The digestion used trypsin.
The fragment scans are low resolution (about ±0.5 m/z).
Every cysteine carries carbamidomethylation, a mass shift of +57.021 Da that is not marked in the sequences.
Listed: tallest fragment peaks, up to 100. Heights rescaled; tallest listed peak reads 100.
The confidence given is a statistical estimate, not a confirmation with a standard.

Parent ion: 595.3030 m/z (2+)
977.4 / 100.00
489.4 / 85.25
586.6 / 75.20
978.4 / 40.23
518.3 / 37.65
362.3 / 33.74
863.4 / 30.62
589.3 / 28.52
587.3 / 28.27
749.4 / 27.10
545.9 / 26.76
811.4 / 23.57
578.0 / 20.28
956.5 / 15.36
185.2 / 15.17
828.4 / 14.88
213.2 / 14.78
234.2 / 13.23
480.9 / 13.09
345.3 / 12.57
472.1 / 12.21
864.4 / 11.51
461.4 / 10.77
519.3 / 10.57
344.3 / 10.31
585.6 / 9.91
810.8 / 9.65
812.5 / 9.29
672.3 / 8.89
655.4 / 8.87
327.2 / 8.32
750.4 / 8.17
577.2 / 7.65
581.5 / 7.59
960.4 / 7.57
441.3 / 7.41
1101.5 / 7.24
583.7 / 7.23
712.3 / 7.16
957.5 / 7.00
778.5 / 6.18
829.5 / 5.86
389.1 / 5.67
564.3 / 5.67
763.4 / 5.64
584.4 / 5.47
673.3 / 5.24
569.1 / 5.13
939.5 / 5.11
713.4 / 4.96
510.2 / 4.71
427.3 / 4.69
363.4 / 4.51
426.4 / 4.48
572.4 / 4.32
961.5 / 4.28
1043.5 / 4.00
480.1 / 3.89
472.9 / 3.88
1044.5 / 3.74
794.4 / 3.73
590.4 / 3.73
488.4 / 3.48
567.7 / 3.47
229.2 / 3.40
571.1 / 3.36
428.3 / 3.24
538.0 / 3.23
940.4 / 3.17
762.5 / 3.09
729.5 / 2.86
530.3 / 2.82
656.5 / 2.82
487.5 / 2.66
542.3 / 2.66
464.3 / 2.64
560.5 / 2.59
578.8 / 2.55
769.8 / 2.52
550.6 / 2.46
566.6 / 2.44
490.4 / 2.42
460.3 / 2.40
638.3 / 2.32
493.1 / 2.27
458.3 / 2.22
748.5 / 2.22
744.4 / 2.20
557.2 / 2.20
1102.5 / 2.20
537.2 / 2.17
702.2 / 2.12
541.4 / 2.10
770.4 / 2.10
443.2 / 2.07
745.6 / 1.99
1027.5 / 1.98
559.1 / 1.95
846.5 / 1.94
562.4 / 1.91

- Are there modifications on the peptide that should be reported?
  Negative.

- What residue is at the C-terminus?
  K, lysine.

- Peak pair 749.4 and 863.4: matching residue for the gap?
  The step is 114.0; asparagine (N) has residue mass 114.0 and matches it.

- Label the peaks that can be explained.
  a2 = 185.2, b2 = 213.2, y2 = 234.2, b3 = 327.2, y3-H2O = 344.3, y3 = 362.3, y3 isotope = 363.4, b4 = 441.3, y4-H2O = 443.2, y4 = 461.4, y9++ = 489.4, y5 = 518.3, y5 isotope = 519.3, y10++ = 545.9, prec-H2O++ = 586.6, y6 = 589.3, y6 isotope = 590.4, b6-NH3 = 655.4, b6-NH3 isotope = 656.5, b6 = 672.3, b7-NH3 = 712.3, b7 = 729.5, y7 = 749.4, y7 isotope = 750.4, b8-NH3 = 811.4, b8-NH3 isotope = 812.5, b8 = 828.4, b8 isotope = 829.5, y8 = 863.4, y8 isotope = 864.4, b9-NH3 = 939.5, b9-NH3 isotope = 940.4, b9 = 956.5, b9 isotope = 957.5, y9-NH3 = 960.4, y9-NH3 isotope = 961.5, y9 = 977.4, y9 isotope = 978.4, b10 = 1043.5

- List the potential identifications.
  VINNCAGVQSK [secure]

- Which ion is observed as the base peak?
  m/z 977.4 is assigned as y9, that is, the last 9 residues (NNCAGVQSK), charge 1+.

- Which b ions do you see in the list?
  b2, b3, b4, b6, b7, b8, b9 and b10.